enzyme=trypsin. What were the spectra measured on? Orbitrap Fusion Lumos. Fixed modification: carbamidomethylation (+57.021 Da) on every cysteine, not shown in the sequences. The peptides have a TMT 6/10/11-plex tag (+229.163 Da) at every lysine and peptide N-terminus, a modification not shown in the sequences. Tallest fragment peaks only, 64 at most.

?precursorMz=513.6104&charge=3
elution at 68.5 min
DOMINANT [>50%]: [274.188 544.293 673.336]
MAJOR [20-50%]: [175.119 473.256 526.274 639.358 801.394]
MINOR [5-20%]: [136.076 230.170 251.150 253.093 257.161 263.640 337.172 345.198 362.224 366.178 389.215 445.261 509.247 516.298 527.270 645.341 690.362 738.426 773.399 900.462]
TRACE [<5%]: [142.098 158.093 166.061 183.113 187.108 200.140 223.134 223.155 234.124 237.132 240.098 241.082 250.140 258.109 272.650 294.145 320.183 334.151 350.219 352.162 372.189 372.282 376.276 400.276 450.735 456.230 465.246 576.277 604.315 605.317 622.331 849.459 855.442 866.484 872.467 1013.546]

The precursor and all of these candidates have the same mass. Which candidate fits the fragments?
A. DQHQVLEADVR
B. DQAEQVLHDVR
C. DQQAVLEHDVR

The peptide is DQAEQVLHDVR (B). Matching b and y ions: 5 for A, 16 for B and 8 for C.

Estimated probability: 99%
Fragment annotation:
- y1-NH3, 158.093
- y1, 175.119
- internal LH-CO, 223.155
- intact tag, 230.170
- internal EQ-H2O, 240.098
- internal LH, 251.150
- internal HD, 253.093
- y2-NH3, 257.161
- internal EQ, 258.109
- y4²⁺, 263.640
- y2, 274.188
- y5²⁺, 320.183
- b1, 345.198
- internal VLH, 350.219
- internal HDV, 352.162
- internal LHD, 366.178
- y3-NH3, 372.189
- y3, 389.215
- a2, 445.261
- b2-NH3, 456.230
- internal VLHD, 465.246
- b2, 473.256
- y4-NH3, 509.247
- a3, 516.298
- y4, 526.274
- b3-NH3, 527.270
- b3, 544.293
- y5-NH3, 622.331
- y5, 639.358
- a4, 645.341
- b4, 673.336
- y6, 738.426
- a5, 773.399
- b5, 801.394
- y7-NH3, 849.459
- y7, 866.484
- a6, 872.467
- b6, 900.462
- b7, 1013.546